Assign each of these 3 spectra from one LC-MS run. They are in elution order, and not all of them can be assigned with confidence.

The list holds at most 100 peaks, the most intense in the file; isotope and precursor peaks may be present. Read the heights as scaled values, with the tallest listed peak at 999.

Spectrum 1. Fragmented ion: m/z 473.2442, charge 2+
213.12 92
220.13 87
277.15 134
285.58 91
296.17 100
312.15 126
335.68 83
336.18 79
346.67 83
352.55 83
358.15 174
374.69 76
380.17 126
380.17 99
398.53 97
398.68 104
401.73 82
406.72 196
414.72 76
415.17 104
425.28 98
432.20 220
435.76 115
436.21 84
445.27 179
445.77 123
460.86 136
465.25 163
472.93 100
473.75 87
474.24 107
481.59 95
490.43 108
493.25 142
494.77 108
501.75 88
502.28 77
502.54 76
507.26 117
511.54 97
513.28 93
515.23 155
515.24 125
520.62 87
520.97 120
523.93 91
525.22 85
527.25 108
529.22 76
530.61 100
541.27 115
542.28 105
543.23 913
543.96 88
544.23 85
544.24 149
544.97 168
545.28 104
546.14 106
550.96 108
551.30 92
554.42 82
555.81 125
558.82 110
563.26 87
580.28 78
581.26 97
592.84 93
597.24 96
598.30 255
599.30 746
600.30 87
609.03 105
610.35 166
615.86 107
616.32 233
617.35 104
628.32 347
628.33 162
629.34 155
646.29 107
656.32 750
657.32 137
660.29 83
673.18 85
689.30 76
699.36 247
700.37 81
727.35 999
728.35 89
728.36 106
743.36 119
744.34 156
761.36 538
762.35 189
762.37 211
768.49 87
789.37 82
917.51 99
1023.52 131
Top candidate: ALYGHGQIS, probability 0.99
Ions assigned:
- y5+, 541.27
- y6+, 598.30
- y7+, 761.36
- b5+, 542.28
- b6+, 599.30
- b7+, 727.35
- y6-H2O+, 580.28
- y6-NH3+, 581.26
- y7-H2O+, 743.36
- y7-NH3+, 744.34
- a7+, 699.36
- internal YGH, 358.15
- b6+ 13C, 600.30
- a7+ 13C, 700.37
- b7+ 13C, 728.36
- y7+ 13C, 762.37

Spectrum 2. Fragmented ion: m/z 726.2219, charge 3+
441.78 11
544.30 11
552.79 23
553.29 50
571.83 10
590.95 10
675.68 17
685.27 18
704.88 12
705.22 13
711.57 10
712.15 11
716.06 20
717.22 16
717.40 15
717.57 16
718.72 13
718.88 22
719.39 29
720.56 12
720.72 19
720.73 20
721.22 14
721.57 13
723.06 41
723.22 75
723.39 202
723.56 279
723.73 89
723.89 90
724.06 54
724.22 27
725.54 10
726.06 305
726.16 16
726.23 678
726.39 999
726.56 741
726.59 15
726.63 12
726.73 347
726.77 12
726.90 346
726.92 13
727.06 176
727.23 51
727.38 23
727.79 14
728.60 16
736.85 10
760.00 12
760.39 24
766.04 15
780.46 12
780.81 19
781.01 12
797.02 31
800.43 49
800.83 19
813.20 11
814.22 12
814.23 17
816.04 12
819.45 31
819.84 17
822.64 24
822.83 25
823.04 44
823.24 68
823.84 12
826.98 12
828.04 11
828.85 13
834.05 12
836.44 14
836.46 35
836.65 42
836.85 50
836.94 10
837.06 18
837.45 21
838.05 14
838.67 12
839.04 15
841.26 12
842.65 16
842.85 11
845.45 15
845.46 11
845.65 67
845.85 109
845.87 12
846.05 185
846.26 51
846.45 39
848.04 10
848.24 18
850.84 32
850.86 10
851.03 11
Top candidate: no confident match

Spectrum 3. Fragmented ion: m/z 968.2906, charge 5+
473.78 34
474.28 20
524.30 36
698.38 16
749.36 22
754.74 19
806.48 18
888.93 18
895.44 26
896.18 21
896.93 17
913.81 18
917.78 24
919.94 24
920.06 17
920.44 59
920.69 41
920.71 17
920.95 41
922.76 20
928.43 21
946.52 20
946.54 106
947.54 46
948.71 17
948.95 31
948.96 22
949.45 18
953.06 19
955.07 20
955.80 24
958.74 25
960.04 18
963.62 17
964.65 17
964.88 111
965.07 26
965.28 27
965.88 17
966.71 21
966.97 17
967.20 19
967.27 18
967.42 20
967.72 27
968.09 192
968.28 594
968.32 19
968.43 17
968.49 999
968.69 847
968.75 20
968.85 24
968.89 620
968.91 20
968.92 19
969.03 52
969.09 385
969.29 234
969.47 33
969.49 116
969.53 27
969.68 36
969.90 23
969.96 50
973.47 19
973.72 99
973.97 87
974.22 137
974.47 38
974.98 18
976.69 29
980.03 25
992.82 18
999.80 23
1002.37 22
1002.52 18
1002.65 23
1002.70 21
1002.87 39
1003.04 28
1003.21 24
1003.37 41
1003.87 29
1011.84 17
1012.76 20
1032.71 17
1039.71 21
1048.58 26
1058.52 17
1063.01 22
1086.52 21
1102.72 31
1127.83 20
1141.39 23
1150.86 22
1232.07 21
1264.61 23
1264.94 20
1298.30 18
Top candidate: no peptide assigned

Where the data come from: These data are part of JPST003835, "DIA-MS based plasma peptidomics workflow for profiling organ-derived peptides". This one is from Mus musculus. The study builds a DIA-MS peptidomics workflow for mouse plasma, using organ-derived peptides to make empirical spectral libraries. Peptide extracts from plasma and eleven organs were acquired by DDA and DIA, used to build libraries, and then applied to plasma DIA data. Sample details: material: cerebellum; extract: endogenous peptide extract. Sample preparation did not include digestion with a protease. The peptides were measured on timsTOF HT.